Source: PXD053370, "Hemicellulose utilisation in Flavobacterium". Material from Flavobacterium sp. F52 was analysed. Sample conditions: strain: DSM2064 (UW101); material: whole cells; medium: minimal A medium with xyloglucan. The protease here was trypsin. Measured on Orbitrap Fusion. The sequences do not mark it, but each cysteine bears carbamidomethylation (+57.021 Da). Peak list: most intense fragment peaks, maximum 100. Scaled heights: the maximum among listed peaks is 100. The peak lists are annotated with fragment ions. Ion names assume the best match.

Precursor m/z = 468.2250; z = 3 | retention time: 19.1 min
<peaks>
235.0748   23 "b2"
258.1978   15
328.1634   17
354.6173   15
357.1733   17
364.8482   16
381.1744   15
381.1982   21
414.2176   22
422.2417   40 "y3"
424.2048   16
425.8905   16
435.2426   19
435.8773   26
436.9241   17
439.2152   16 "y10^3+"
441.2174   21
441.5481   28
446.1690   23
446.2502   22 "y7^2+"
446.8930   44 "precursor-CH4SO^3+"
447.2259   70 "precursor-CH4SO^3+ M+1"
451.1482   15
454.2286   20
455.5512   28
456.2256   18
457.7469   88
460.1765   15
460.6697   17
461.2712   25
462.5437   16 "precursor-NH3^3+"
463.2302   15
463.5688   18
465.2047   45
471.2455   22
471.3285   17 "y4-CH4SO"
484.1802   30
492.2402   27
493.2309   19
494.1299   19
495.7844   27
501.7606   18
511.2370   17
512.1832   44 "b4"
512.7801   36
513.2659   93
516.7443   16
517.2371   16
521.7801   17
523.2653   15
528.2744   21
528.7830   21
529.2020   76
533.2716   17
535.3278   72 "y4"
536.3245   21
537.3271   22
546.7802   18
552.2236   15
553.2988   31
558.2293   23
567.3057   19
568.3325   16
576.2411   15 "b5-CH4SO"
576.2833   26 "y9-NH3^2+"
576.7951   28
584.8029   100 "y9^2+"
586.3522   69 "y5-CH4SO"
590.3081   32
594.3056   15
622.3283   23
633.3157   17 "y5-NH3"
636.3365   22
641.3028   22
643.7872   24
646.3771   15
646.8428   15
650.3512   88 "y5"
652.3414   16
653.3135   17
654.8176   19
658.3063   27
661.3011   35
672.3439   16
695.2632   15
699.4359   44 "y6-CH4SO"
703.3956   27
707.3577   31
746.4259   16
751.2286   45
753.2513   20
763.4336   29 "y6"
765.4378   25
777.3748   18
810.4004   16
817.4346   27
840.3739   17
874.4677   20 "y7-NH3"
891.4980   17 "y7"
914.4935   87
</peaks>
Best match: SM[Oxidation]NYQLDLM[Oxidation]KK (0.99)
Explained intensity: 29% | Backbone bonds with an ion: 7 of 10 | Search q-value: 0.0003 | Measured neutral mass: 1401.653 Da